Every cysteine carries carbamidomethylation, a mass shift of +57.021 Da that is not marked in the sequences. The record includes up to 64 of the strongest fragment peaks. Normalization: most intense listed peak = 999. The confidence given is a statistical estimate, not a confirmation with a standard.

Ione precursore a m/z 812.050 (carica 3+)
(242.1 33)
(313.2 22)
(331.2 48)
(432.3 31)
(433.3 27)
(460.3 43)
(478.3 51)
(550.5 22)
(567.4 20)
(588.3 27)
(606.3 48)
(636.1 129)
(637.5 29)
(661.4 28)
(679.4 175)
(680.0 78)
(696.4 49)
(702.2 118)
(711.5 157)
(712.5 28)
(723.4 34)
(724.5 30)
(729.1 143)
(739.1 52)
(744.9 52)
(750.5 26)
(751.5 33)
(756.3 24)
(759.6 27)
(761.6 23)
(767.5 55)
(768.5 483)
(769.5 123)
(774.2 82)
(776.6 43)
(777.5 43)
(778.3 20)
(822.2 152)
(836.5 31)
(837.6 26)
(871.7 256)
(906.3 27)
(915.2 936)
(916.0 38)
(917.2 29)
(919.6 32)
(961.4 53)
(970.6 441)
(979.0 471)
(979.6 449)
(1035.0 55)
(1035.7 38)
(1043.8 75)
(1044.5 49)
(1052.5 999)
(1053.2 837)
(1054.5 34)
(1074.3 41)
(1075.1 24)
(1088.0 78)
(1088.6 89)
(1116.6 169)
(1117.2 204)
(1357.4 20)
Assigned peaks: 242.1 b(3)-H2O, 313.2 b(4)-H2O, 331.2 b(4), 460.3 b(5)-H2O, 478.3 b(5), 588.3 b(6)-H2O, 606.3 b(6), 636.1 y(11)^2+, 679.4 y(12)^2+, 702.2 y(18)^3+, 729.1 y(13)^2+, 759.6 b(14)^2+, 774.2 y(21)^3+ or b(8)-H2O, 822.2 y(14)^2+, 871.7 y(15)^2+, 915.2 y(16)^2+, 961.4 b(9)-NH3, 979.0 y(17)^2+, 1052.5 y(18)^2+, 1054.5 y(9), 1088.0 y(19)^2+, 1116.6 y(20)^2+, 1357.4 y(12)
First choice: DSGAFQSVWVSTDHDEIENVAK
Probability: 0.99
Molecular formula: C105H156N28O39 | Intensity explained: 51% | Bond coverage: 12 of 21 | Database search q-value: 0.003 | Protein: N-acylneuraminate cytidylyltransferase (CMAS, Q8NFW8) | Protein positions: 81-102 | Observed mass: 2433.128 Da | Peptide ends: one end was not made by the enzyme

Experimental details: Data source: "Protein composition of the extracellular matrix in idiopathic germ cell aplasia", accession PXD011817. Organism of origin: Homo sapiens. Recorded for this sample: material: testis decellularized extracellular matrix; clinical group: idiopathic non-obstructive azoospermia; extract: urea/thiourea/CHAPS/Zwittergent solubilized ECM proteins, tryptic FASP digest. The proteins had been digested by trypsin. Instrument of acquisition: LTQ Orbitrap. Expect fragment mass errors of up to 0.5 m/z.